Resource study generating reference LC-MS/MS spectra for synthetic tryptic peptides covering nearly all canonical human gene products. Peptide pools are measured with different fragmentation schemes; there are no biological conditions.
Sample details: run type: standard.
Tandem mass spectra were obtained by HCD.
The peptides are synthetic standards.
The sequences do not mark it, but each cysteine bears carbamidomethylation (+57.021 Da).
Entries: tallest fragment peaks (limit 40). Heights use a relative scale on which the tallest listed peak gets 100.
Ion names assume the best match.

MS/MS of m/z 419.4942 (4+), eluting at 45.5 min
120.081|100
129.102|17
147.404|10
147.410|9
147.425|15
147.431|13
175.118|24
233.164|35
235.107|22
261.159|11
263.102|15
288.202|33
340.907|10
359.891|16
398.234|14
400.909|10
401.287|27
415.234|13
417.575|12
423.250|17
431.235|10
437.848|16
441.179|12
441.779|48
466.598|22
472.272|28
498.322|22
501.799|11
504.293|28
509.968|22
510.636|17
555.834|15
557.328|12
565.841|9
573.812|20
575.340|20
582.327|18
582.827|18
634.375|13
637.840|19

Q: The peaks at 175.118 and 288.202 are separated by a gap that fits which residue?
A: Peak-to-peak difference 113.084; matches leucine or isoleucine (L/I), residue mass 113.084.

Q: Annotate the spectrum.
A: 175.118 y1 +R; 288.202 y2 +L; 401.287 y3 +L; 565.841 y9++; 634.375 y10++ +H; 423.250 y10+++; 472.272 y11+++ +F; 509.968 y12+++ +L; 261.159 b2 +FL; 573.812 b9++; 637.840 b10++ +Q; 557.328 y9-NH3++; 233.164 a2; 120.081 imm. F

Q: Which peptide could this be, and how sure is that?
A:
#1 FLFHQRLFGQLLR, probability 99%

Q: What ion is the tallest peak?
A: m/z 120.081 = imm. F; the immonium ion of phenylalanine.

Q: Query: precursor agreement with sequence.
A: Taking 419.4952 as the calculated m/z, the error equals -2.5 ppm.

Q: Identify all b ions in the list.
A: b2, b9 and b10.

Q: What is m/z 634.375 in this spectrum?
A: The m/z 634.375 peak is y10++, meaning the last 10 residues (HQRLFGQLLR), charge 2+.